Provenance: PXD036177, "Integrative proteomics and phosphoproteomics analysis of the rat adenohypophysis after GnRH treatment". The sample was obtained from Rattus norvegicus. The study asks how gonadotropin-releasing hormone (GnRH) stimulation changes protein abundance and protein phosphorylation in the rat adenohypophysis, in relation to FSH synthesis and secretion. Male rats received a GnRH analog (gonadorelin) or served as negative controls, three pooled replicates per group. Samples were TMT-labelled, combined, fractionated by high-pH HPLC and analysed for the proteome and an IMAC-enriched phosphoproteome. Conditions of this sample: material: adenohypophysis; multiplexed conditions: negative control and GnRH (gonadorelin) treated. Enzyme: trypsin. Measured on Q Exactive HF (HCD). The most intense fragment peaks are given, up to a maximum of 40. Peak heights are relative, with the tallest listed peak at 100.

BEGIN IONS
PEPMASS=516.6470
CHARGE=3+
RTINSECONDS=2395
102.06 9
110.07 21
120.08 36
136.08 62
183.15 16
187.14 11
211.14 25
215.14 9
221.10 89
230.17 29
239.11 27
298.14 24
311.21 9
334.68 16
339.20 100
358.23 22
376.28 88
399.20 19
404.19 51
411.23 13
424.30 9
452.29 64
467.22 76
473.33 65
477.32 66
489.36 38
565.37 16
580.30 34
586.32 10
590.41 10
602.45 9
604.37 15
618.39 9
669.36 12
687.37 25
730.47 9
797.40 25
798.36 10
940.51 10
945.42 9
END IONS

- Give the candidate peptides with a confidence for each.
  (+229.16)-QPMTLGTITK(+229.16)
Confidence in the match: high, 99%

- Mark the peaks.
  376.28: y1
477.32: y2
590.41: y3
358.23: b1
586.32: b3
687.37: b4
730.47: y5-H2O
669.36: b4-H2O
940.51: b7-H2O
230.17: whole tag

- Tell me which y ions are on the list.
  y1, y2 and y3.

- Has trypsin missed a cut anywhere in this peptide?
  No missed sites.

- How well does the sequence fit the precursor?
  Calculated m/z 516.6459 implies an error of +2.1 ppm.

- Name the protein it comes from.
  BCAS3 microtubule associated cell migration factor (Bcas3, A0A8I6GK77), residues 534 to 543; the same sequence is also encoded elsewhere (other genes: 1).